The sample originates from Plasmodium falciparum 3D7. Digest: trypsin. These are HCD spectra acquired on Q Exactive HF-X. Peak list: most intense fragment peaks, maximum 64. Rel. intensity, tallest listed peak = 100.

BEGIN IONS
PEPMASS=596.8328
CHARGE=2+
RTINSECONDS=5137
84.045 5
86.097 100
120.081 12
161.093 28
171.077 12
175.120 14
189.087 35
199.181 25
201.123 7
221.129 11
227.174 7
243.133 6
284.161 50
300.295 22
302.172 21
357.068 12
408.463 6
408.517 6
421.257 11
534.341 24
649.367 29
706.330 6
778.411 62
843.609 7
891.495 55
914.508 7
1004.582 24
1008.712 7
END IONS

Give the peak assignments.
84.045 is imm(E-H2O), 86.097 is imm(L/I), 120.081 is imm(F), 161.093 is a2, 171.077 is b2-H2O, 175.120 is y1, 189.087 is b2, 199.181 is int. LL-CO, 201.123 is int. SL, 227.174 is int. LL, 243.133 is int. LE, 284.161 is b3-H2O, 302.172 is b3, 421.257 is y3, 534.341 is y4, 649.367 is y5, 778.411 is y6, 891.495 is y7, 1004.582 is y8

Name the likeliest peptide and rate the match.
TSLLEDLFVR
Chance of being right: 99%